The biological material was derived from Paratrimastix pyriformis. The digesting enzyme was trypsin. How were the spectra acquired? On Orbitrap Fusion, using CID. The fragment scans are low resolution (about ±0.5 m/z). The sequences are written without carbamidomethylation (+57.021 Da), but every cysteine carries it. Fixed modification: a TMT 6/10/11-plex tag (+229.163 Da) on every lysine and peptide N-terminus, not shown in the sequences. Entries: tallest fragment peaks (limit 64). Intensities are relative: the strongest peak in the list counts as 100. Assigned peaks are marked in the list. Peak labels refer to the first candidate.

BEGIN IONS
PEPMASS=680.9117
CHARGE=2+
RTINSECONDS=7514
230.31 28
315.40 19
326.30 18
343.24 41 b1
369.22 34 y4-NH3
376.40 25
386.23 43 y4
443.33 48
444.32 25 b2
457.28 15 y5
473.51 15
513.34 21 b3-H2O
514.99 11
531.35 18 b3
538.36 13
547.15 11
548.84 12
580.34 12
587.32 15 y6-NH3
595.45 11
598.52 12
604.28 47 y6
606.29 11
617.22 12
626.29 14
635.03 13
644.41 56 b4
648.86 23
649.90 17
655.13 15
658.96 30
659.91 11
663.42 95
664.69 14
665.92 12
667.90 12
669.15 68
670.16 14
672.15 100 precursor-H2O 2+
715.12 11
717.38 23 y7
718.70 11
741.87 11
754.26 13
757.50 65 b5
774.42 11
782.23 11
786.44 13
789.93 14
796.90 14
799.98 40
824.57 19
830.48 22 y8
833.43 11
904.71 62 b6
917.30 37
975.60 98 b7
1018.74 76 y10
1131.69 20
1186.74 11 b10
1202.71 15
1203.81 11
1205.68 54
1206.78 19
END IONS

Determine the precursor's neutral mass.
Computed: 1359.809 Da. Method: (m/z − 1.00728) × 2.

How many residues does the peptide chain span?
Its length is 11 residues.

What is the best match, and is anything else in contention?
* LTSLIFAPGGR (0.99)

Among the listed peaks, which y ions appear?
y4, y5, y6, y7, y8 and y10.